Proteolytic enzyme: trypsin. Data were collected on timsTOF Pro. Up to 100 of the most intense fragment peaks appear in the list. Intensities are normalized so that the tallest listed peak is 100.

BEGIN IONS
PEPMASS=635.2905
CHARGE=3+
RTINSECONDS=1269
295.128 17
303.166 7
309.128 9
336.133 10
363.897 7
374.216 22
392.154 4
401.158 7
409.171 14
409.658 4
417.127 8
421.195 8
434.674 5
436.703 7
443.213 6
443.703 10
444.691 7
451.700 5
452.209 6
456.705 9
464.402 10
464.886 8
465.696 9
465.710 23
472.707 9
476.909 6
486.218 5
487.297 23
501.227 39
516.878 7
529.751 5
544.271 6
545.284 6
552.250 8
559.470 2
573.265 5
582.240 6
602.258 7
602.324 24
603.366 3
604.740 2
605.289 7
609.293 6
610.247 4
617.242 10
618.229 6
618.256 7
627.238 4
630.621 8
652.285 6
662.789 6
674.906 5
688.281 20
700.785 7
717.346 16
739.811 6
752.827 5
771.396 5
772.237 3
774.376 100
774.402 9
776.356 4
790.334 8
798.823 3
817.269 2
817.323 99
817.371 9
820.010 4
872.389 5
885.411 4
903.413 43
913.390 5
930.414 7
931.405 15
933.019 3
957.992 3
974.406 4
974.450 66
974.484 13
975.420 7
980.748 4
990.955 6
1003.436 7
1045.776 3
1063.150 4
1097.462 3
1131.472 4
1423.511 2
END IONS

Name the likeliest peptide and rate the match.
C(+57.02)RGDQAEIAEGDDIAAGR [confident, 99%]

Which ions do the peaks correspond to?
309.13 [b5 2+], 336.13 [b6-NH3 2+], 374.22 [y4], 409.17 [b7 2+], 417.13 [int(EGDD)], 443.21 [y9-H2O 2+], 443.70 [y9-NH3 2+], 452.21 [y9 2+], 456.71 [b8-H2O 2+], 465.71 [b8 2+], 487.30 [y5], 501.23 [b9 2+], 544.27 [y11 2+], 602.32 [y6], 617.24 [b5], 688.28 [b6], 700.79 [b13-NH3 2+], 717.35 [y7], 774.38 [y8], 817.32 [b7], 885.41 [y9-H2O], 903.41 [y9], 913.39 [b8-NH3], 930.41 [b8], 974.45 [y10]

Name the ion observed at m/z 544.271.
The ion y11 2+ accounts for m/z 544.271: the last 11 residues (IAEGDDIAAGR), charge 2+.

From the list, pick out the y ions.
y4, y5, y6, y7, y8, y9, y10 and y11.